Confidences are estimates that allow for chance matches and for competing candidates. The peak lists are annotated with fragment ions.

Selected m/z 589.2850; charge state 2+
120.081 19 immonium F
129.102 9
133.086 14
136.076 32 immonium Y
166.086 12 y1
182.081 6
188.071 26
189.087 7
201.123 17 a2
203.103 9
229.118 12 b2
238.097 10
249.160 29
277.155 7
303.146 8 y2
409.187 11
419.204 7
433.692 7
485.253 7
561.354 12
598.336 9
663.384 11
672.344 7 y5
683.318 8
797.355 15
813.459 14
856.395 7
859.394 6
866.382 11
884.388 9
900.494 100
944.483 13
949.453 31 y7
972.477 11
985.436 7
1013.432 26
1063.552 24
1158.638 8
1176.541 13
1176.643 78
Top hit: VEYNLQQHF (high)
Elemental formula: C54H76N14O16
Calculated monoisotopic mass: 1176.5564 Da
Mass error: -0.8 ppm
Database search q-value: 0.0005
Neutral mass: 1176.555 Da
Residues the ladder does not order: V1-E2, Y3-N4, L5-Q7
Probable second peptide in the scan: LYSSKLYRF, 2+, precursor 588.82. Ions: 277.155: b2; 485.253: y3; 598.336: y4; 813.459: y6; 900.494: y7; 1063.552: y8

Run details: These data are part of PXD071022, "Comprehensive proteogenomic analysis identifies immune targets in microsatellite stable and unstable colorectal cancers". organism=Homo sapiens. The sample: material: primary tumor tissue (sigmoid colon); clinical group: colon adenocarcinoma; extract: HLA class I peptides (W6/32 immunoprecipitation). No protease step here; the peptides were measured undigested. The mass spectrometer used for acquisition was Orbitrap Ascend.